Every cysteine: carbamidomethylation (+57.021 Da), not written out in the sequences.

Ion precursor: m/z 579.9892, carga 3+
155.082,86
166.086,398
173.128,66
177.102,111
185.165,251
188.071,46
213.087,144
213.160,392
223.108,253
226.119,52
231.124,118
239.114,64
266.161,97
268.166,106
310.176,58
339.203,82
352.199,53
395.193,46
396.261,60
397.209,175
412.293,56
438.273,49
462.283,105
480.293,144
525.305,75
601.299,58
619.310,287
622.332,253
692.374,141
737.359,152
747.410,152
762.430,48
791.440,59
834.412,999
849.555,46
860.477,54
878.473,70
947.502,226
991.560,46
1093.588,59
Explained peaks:
ion	m/z
y1	166.086
y2	223.108
b2	266.161
int PGL	268.166
int HTI	352.199
int IKPG	396.261
int PGLE	397.209
b4-H2O	462.283
b4	480.293
y6-H2O	601.299
y6	619.310
b6	692.374
y7	747.410
b7	791.440
b8	878.473
b9	991.560
Peptide: KHTIPDVSIKPGLEGF (0.99)
Chemical formula: C80H128N20O23
Mass error: -0.2 ppm
Intensity explained: 38%
Bond coverage: 9 of 15
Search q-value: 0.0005
Protein: DNA replication licensing factor mcm-5 (mcm-5, Q21902)
Species: Caenorhabditis elegans
Measured neutral mass: 1736.946 Da
Cleavage: one end was not made by the enzyme

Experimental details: Sample from Caenorhabditis elegans. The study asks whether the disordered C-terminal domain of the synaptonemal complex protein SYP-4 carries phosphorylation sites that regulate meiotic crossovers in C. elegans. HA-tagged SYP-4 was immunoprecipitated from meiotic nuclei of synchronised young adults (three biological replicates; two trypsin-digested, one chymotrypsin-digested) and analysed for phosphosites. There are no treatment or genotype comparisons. The sample: strain: syp-4::ha(ie29); gfp::cosa-1(meIs8); genotype: HA-tagged SYP-4, GFP-tagged COSA-1; material: meiotic nuclei from germline; time: young adult (48 hours after L1); medium: peptone-enriched nematode growth medium with E. coli OP50; treatment: bait: anti-HA antibody (SYP-4::HA); extract: anti-HA immunoprecipitation, in-gel digestion. The peptides come from proteins digested with chymotrypsin.